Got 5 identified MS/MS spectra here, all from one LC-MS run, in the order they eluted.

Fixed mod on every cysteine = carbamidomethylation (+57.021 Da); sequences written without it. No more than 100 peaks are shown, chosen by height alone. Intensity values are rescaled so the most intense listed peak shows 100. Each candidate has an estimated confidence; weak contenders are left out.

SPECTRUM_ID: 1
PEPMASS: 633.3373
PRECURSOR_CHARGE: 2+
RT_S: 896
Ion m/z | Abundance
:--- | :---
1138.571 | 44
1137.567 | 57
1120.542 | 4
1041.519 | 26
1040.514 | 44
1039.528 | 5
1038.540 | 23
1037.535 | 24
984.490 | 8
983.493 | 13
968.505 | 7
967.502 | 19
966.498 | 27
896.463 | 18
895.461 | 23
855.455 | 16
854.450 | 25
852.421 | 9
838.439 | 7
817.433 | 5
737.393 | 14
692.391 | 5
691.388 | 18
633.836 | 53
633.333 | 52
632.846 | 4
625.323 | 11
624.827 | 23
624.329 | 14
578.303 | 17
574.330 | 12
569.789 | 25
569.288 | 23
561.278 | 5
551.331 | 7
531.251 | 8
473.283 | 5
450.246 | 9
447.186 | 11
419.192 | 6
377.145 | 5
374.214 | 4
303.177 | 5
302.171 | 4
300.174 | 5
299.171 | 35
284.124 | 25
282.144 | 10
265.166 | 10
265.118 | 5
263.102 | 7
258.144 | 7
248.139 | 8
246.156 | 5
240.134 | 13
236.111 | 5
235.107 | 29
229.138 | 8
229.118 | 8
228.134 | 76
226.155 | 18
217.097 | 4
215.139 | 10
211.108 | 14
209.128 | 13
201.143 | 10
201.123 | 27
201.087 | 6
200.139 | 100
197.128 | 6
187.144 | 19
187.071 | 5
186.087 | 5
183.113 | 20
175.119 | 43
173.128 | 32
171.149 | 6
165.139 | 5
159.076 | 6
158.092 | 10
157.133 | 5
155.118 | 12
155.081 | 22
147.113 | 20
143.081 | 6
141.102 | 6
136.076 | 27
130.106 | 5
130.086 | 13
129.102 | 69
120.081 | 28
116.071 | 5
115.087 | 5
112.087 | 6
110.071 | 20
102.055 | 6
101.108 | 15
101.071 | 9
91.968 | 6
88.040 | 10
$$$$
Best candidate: KPGEYLQFQR
Probability: 99%
Monoisotopic mass: 1264.6564 Da; Share of listed intensity explained: 43%; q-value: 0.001; Stretches of unproven order: none
Assignments:
101.071,Imm-Q
101.108,a1
102.055,Imm-E
112.087,Imm-R-NH3
120.081,Imm-F
136.076,Imm-Y
158.092,y1-NH3
175.119,y1
209.128,b2-NH3
226.155,b2
265.166,b3-H2O
284.124,PGE internal
303.177,y2
447.186,PGEY internal
450.246,y3
561.278,y4-NH3
569.288,y9(2+)
569.789,y9(2+)+i
578.303,y4
624.329,p-H2O(2+)
624.827,p-NH3(2+)
625.323,p-NH3(2+)+i
633.333,p(2+)
633.836,p(2+)+i
691.388,y5
692.391,y5+i
854.450,y6
855.455,y6+i
983.493,y7
984.490,y7+i
1040.514,y8
1041.519,y8+i
1120.542,y9-NH3
1137.567,y9
1138.571,y9+i

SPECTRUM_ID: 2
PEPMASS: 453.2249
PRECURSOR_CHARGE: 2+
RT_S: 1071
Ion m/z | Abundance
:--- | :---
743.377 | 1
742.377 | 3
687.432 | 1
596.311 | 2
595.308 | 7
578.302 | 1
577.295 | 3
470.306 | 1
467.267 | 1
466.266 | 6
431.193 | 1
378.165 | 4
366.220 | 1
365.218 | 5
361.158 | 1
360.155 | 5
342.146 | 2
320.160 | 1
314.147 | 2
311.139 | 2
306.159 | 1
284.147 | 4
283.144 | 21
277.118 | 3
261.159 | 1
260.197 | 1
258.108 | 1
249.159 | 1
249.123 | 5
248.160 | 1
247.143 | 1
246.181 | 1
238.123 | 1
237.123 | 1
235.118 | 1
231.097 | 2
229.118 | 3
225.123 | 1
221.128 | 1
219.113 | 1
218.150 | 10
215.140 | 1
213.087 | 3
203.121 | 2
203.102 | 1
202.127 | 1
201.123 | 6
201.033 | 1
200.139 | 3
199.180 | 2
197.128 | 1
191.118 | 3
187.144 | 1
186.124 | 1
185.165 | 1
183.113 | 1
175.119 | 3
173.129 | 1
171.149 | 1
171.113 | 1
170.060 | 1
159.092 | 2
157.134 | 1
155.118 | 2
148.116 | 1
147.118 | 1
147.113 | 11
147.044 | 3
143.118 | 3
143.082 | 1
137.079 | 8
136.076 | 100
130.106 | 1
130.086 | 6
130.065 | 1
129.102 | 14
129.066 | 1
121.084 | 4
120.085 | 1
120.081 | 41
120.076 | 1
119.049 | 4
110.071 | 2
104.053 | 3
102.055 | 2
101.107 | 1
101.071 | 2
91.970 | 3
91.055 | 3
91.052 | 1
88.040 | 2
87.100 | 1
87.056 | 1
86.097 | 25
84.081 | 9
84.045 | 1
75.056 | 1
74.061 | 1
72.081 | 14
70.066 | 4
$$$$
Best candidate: YFETFAK
Probability: 99%
Monoisotopic mass: 904.4331 Da; Share of listed intensity explained: 74%; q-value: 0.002; Stretches of unproven order: none
Assignments:
74.061,Imm-T
84.045,Imm-E-H2O
84.081,Imm-K-NH3
101.107,Imm-K
102.055,Imm-E
120.081,Imm-F
121.084,Imm-F+i
129.102,y1-H2O
130.086,y1-NH3
130.106,y1-H2O+i
136.076,Imm-Y
137.079,Imm-Y+i
147.113,y1
148.116,y1+i
191.118,FA-CO internal
200.139,y2-H2O
201.123,y2-NH3
202.127,y2-NH3+i
203.102,ET-CO internal
213.087,ET-H2O internal
218.150,y2
219.113,FA internal
221.128,TF-CO internal
225.123,y4-NH3(2+)
231.097,ET internal
249.123,TF internal
277.118,FE internal
283.144,a2
284.147,a2+i
311.139,b2
320.160,TFA internal
360.155,FET-H2O internal
361.158,FET-H2O internal+i
365.218,y3
366.220,y3+i
378.165,FET internal
466.266,y4
467.267,y4+i
577.295,y5-H2O
578.302,y5-H2O+i
595.308,y5
596.311,y5+i
742.377,y6
743.377,y6+i

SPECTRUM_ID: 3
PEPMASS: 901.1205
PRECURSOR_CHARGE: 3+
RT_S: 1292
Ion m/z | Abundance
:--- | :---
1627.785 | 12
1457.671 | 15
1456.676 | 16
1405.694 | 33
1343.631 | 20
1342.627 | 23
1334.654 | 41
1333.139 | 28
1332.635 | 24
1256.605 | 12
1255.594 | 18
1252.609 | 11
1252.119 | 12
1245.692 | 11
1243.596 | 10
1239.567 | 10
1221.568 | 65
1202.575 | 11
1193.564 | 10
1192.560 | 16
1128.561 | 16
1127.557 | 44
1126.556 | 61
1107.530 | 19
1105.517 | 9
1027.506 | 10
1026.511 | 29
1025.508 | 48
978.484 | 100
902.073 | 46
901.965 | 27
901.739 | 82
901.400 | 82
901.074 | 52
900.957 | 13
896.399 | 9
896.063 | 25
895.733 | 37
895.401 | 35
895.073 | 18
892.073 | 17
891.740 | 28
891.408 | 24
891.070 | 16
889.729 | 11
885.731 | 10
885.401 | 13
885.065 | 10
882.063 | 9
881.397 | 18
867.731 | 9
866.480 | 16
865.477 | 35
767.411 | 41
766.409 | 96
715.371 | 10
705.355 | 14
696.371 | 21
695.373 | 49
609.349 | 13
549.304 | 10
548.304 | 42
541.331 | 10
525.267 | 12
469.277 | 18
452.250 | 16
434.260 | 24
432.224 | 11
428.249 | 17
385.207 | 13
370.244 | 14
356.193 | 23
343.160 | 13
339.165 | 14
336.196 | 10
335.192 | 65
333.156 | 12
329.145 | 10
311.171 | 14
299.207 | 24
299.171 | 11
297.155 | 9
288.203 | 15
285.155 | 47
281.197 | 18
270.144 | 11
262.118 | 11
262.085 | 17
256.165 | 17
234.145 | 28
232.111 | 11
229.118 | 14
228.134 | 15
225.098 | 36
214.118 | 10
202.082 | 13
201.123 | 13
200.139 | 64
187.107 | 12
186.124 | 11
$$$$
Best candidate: AKVENYKELGLNSETCVAFNVTSK
Probability: 99%
Monoisotopic mass: 2700.3429 Da; Share of listed intensity explained: 42%; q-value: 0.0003; Stretches of unproven order: A1-K2, N5-Y6, K7-L11, S23-K24
Assignments:
200.139,b2
234.145,y2
281.197,b3-H2O
285.155,GLN internal
299.207,b3
333.156,AFN internal
335.192,y3
336.196,y3+i
343.160,VEN internal
428.249,b4
432.224,VAFN internal
434.260,y4
525.267,b5-NH3
548.304,y5
549.304,y5+i
695.373,y6
696.371,y6+i
705.355,b6
715.371,b13-NH3(2+)
766.409,y7
767.411,y7+i
865.477,y8
866.480,y8+i
1025.508,y9
1026.511,y9+i
1027.506,y9+2i
1126.556,y10
1127.557,y10+i
1128.561,y10+2i
1245.692,b11
1255.594,y11
1256.605,y11+i
1342.627,y12
1343.631,y12+i
1456.676,y13
1457.671,y13+i

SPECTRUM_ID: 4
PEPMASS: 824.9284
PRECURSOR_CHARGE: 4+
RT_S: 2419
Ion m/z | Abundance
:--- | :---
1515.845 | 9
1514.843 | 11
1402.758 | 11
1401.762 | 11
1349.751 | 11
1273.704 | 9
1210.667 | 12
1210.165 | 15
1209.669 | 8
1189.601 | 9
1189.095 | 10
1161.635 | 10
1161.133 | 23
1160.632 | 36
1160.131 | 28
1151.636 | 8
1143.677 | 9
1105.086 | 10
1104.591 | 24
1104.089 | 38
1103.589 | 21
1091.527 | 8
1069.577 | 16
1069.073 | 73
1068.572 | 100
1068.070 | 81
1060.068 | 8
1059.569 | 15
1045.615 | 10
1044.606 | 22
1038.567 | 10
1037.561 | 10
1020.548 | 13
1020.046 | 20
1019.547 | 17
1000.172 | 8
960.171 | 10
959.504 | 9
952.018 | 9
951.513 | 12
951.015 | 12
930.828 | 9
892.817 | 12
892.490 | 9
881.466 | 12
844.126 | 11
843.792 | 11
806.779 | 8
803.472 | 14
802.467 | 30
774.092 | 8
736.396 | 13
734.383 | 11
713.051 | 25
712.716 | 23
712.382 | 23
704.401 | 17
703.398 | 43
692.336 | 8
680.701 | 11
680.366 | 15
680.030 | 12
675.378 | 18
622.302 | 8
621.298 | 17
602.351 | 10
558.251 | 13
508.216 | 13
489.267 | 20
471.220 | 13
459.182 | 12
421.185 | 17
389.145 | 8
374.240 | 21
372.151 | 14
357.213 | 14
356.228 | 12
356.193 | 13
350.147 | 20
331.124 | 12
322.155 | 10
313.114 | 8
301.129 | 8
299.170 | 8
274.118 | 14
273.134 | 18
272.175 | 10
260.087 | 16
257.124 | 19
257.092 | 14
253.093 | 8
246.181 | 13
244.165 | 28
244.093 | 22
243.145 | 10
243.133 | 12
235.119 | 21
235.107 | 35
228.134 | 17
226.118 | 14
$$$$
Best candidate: AYWSDGAQVLAPHDTGIIEEVNKVTIDQVK
Probability: 99%
Monoisotopic mass: 3295.6725 Da; Share of listed intensity explained: 78%; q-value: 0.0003; Stretches of unproven order: A1-Y2, D5-A7, D14-I17, N22-K23, V29-K30
Assignments:
228.134,QV internal
235.107,b2
235.119,PH internal
243.133,IE internal
243.145,NK internal
244.093,DQ internal
246.181,y2
253.093,HD internal
257.124,GAQ internal
260.087,SDG internal
274.118,WS internal
299.170,AQV internal
322.155,YW-CO internal
331.124,SDGA internal
350.147,YW internal
356.193,GAQV internal
356.228,y3-H2O
357.213,y3-NH3
372.151,DGAQ internal
374.240,y3
389.145,WSD internal
421.185,b3
489.267,y4
508.216,b4
602.351,y5
621.298,PHDTGI internal
622.302,PHDTGI internal+i
680.030,y18(3+)
680.366,y18(3+)+i
680.701,y18(3+)+2i
703.398,y6
704.401,y6+i
712.382,y19(3+)
712.716,y19(3+)+i
713.051,y19(3+)+2i
802.467,y7
803.472,y7+i
806.779,y22(3+)
951.015,y17(2+)
951.513,y17(2+)+i
952.018,y17(2+)+2i
959.504,y27(3+)
1019.547,y18(2+)
1020.046,y18(2+)+i
1020.548,y18(2+)+2i
1044.606,y9
1045.615,y9+i
1068.070,y19(2+)
1068.572,y19(2+)+i
1069.073,y19(2+)+2i
1069.577,y19(2+)+3i
1103.589,y20(2+)
1104.089,y20(2+)+i
1104.591,y20(2+)+2i
1105.086,y20(2+)+3i
1143.677,y10
1160.131,y21(2+)
1160.632,y21(2+)+i
1161.133,y21(2+)+2i
1161.635,y21(2+)+3i
1209.669,y22(2+)
1210.165,y22(2+)+i
1210.667,y22(2+)+2i
1273.704,y23(2+)
1401.762,y12
1402.758,y12+i
1514.843,y13
1515.845,y13+i

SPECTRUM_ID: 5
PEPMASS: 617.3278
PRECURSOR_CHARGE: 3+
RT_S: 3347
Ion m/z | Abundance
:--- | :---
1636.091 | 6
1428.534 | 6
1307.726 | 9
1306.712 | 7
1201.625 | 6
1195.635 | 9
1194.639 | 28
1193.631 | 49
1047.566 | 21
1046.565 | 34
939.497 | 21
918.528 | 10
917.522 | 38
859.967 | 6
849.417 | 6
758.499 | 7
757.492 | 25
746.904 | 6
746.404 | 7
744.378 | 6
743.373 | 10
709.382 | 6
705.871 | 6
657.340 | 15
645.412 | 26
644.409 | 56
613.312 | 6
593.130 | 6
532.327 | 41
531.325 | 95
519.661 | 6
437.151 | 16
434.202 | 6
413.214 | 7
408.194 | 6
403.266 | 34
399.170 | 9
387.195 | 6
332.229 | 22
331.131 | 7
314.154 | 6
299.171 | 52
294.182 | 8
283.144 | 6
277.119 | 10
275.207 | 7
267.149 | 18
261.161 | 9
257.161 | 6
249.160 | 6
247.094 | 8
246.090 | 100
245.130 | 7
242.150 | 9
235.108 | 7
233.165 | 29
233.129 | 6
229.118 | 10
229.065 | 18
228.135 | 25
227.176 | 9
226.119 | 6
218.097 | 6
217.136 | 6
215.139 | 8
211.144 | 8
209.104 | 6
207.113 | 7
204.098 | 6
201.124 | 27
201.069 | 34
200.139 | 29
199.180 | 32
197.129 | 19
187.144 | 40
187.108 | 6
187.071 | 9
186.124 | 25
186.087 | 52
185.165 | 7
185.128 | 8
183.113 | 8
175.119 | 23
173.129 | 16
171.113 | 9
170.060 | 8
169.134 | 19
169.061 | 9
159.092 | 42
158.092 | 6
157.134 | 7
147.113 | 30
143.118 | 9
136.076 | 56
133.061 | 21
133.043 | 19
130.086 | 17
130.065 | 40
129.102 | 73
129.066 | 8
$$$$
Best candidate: MNLGQIFECILGAAGKK
Probability: 99%
Monoisotopic mass: 1848.9590 Da; Share of listed intensity explained: 51%; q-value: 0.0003; Stretches of unproven order: G4-Q5, G12-A13
Assignments:
129.102,y1-H2O
130.086,y1-NH3
133.043,Imm-C(cam)
147.113,y1
218.097,a2
229.065,b2-NH3
242.150,LGA internal
246.090,b2
247.094,b2+i
257.161,AGK internal
275.207,y2
299.171,LGQ internal
332.229,y3
399.170,b4-NH3
403.266,y4
413.214,NLGQ internal
437.151,FEC internal
531.325,y6
532.327,y6+i
644.409,y7
645.412,y7+i
657.340,b6
709.382,y13-NH3(2+)
746.404,y14(2+)
746.904,y14(2+)+i
757.492,y8
758.499,y8+i
859.967,y16(2+)
917.522,y9
918.528,y9+i
1046.565,y10
1047.566,y10+i
1193.631,y11
1194.639,y11+i
1195.635,y11+2i
1306.712,y12
1307.726,y12+i

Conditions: The digest was prepared with trypsin. Fragmentation: HCD; instrument: Q Exactive.